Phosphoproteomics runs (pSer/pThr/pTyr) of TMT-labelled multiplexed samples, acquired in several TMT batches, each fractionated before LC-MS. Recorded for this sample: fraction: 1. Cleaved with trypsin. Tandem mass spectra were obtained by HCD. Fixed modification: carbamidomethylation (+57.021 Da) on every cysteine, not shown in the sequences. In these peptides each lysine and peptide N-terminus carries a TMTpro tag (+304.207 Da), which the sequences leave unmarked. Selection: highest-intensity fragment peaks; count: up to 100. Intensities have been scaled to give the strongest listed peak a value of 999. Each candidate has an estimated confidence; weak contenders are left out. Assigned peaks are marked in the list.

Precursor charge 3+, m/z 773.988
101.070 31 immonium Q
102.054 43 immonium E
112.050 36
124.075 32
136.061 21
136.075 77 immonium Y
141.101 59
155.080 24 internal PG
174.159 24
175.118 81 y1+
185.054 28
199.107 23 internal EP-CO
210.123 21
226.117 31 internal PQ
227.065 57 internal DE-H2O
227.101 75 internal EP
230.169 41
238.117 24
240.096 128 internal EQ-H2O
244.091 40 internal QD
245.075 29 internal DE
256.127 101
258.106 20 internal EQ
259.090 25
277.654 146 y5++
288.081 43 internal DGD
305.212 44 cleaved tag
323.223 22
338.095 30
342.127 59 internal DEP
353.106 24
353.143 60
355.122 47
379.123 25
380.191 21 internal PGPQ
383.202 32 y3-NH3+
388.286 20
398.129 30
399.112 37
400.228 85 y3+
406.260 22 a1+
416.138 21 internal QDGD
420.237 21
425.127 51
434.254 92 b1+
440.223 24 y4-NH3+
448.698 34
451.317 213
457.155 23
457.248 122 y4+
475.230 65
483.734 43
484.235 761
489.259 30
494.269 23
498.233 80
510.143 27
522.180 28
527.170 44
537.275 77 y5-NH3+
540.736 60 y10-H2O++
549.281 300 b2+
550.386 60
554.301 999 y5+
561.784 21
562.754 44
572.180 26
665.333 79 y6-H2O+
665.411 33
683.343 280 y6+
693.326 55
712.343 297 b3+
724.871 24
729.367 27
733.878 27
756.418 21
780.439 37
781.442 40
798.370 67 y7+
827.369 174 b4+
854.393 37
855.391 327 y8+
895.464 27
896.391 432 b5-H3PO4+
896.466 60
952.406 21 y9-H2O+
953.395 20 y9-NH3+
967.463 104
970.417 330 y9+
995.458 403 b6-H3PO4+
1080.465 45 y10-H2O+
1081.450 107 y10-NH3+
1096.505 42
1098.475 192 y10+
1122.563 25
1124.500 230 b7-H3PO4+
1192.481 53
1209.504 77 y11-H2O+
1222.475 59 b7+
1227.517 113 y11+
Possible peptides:
#1 EDYDS[Phospho]VEQDGDEPGPQR: 99%
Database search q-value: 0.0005
Neutral mass: 2318.942 Da
Order not shown by the fragments: S5-V6, P15-Q16